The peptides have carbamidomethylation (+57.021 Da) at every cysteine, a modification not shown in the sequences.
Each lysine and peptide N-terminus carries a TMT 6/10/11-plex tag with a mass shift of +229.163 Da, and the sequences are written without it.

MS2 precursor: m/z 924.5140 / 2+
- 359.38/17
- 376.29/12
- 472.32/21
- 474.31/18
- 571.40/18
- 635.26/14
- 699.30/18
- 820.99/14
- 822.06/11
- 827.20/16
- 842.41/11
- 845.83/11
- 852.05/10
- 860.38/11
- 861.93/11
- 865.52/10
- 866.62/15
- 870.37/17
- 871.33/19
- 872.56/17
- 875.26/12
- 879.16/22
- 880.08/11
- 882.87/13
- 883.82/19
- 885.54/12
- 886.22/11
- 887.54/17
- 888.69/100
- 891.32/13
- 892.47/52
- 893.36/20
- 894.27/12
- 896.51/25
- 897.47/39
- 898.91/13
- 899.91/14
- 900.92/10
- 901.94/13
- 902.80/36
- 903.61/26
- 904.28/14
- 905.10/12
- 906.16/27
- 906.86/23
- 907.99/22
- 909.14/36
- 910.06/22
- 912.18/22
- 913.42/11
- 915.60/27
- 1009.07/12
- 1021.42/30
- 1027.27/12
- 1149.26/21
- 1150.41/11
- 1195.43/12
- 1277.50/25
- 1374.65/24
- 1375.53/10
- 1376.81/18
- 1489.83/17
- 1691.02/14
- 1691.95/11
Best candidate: EIVQQSLSVGNFAAR, probability 0.99
Elemental formula: C78[13C]4H135N22[15N]O25; Theoretical neutral mass: 1847.0104 Da; Protein match: BEN domain-containing protein 3 (BEND3, Q5T5X7); Residues: 728-742; Organism: Homo sapiens; Precursor neutral mass: 1847.013 Da; Order not fixed by the main ion series: S6-V9, G10-R15
Matched peaks: [(472.32, "b2"), (571.40, "b3"), (635.26, "y6"), (699.30, "b4"), (827.20, "b5"), (896.51, "b6-18"), (897.47, "b6-17"), (915.60, "prec-18(2+)"), (1021.42, "y10"), (1149.26, "y11"), (1150.41, "y11 M+1"), (1277.50, "y12"), (1376.81, "y13"), (1489.83, "y14")]

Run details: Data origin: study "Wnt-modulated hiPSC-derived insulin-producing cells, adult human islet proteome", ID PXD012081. The sample analysed here came from Homo sapiens. Conditions of this sample: run type: fraction series; material: hiPSC-derived pancreatic endocrine cells and adult pancreatic islets (mixed in TMT pool); extract: basic pH reversed-phase peptide fraction. The protein sample was treated with trypsin for digestion. Run on Orbitrap Fusion, fragmented with CID. MS2 resolution: low (0.5 m/z tolerance).